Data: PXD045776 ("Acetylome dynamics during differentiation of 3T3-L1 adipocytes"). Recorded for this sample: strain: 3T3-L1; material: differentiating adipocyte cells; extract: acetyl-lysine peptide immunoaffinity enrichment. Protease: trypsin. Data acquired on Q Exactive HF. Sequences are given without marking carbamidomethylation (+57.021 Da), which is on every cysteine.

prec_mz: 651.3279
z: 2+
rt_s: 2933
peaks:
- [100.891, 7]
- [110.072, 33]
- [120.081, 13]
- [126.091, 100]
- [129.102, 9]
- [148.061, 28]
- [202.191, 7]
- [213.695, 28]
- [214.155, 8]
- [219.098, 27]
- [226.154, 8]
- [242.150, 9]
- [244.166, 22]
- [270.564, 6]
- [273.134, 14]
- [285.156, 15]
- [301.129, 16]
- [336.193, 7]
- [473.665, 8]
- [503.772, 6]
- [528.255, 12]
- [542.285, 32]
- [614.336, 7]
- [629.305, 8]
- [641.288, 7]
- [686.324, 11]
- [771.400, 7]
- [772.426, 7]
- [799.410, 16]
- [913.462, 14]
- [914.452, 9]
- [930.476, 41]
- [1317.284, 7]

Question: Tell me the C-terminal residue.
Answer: Glutamate, E.

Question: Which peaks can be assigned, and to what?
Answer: 126.09 is immonium K(ac)-17, 110.07 is immonium H, 542.29 is b10(2+), 148.06 is y1, 219.10 is y2, 799.41 is b8, 301.13 is b2, 285.16 is internal GLN, 273.13 is a2, 913.46 is b9, 528.26 is b5, 686.32 is b7, 629.31 is b6

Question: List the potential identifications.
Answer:
#1 HYGGLTGLNK[Acetyl]AE [0.99]

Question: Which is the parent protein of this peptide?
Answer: Phosphoglycerate mutase 2 (Pgam2, O70250), residues 91 to 102; number of other genes with the same peptide: 1.

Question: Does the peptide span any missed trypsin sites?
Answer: No site was missed.

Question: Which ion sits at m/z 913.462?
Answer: The ion at m/z 913.462 is b9, corresponding to the first 9 residues (HYGGLTGLN), charge 1+.

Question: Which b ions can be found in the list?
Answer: b2, b5, b6, b7, b8, b9 and b10.